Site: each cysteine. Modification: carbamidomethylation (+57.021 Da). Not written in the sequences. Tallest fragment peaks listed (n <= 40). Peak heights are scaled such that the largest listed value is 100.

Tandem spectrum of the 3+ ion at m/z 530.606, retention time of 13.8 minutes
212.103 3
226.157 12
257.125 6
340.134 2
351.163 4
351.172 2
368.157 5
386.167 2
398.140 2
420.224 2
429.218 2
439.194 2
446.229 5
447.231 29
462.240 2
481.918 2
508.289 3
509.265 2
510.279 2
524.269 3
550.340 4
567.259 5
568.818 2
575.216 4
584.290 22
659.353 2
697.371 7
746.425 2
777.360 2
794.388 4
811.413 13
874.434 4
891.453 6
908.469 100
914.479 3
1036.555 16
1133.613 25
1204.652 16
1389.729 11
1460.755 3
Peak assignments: 212.103 (internal PN), 257.125 (internal AGQ), 368.157 (b4-18), 386.167 (b4), 429.218 (y4-18), 439.194 (b5-18), 446.229 (y8-17^2), 447.231 (y4), 510.279 (y9-17^2), 567.259 (y5-17), 584.290 (y5), 697.371 (y6), 794.388 (y7-17), 811.413 (y7), 891.453 (y8-17), 908.469 (y8), 1036.555 (y9), 1133.613 (y10), 1204.652 (y11), 1389.729 (y13), 1460.755 (y14)
Top candidate: EAGQAPKPNIHGNTR - 99%
Theoretical neutral mass: 1588.8070 Da | Share of listed intensity explained: 83% | Taxon: Escherichia coli | Order taken from the database: G3-Q4, G12-R15

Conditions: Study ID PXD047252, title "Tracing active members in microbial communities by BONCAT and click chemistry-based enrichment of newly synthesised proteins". Species in the dataset: Saccharomyces cerevisiae and Escherichia coli str. K-12 substr. W3110. Experimental condition: extract: newly synthesised protein eluate (amino acid-blocked streptavidin beads). Digestion of the proteins employed trypsin. MS used: Bruker Daltonics timsTOF series.